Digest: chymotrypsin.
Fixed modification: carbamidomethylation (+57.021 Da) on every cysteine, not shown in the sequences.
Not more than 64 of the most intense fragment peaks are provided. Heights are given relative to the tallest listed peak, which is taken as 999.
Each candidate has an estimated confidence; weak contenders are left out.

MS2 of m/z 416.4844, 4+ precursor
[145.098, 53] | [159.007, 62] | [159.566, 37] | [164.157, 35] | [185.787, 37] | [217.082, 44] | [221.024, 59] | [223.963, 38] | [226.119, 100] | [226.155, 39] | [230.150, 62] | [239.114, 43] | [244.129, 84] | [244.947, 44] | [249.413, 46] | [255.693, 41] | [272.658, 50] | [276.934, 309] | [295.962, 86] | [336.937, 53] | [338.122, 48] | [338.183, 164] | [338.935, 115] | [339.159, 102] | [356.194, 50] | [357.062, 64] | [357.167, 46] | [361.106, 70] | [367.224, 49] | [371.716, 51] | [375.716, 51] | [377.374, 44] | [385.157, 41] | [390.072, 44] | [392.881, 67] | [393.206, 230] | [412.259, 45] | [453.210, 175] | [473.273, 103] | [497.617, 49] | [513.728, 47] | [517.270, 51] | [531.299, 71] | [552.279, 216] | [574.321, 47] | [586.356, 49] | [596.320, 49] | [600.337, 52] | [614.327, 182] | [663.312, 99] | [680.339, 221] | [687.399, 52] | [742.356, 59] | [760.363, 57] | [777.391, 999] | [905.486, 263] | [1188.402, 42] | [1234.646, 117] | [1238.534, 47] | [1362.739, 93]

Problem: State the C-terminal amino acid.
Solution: Residue: tyrosine (Y).

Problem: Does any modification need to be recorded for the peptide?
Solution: No, none to report.

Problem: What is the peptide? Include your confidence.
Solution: ATKKDTIKPQVDRY
P(correct): 99%

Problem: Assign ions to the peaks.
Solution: 145.098: a2 | 217.082: int(DT) | 226.119: int(PQ) | 226.155: int(KP) | 230.150: int(TK) | 244.129: int(KD) | 272.658: b5^2 | 338.183: y2 | 412.259: b4-NH3 | 453.210: y3 | 473.273: int(TKKD) | 497.617: y12^3 | 531.299: y13^3 | 552.279: y4 | 596.320: int(PQVDR) | 663.312: y5-NH3 | 680.339: y5 | 760.363: y6-NH3 | 777.391: y6 | 905.486: y7 | 1234.646: y10 | 1362.739: y11

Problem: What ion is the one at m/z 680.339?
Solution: Identity of m/z 680.339: y5 - the last 5 residues (QVDRY), charge 1+.